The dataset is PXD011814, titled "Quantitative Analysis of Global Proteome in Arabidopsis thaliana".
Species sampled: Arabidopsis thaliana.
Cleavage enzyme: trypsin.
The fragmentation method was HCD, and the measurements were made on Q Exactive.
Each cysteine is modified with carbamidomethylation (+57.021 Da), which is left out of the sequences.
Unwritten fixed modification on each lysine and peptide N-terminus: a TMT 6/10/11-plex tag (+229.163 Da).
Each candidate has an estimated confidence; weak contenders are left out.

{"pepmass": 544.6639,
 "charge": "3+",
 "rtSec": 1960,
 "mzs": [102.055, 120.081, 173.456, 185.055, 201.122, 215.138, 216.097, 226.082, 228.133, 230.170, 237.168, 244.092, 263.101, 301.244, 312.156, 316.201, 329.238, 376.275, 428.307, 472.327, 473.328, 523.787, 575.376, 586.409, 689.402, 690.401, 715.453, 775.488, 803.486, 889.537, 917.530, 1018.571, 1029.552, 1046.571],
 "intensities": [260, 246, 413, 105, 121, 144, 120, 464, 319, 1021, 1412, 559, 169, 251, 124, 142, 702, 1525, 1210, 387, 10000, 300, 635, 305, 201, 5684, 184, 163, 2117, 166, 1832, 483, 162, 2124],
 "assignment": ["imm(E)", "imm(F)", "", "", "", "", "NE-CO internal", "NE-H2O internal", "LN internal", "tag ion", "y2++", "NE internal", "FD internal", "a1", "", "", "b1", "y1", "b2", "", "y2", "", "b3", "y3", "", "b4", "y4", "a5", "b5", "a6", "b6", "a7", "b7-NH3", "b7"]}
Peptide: VVFDLNEIPK
Conf.: confident, 99%
Other possibilities: none found
Modifications: only the fixed ones | Formula: C71[13C]8H128N14[15N]2O20 | Matched intensity: 94% | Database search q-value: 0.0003 | Observed mass: 1630.970 Da | Order not shown by the fragments: none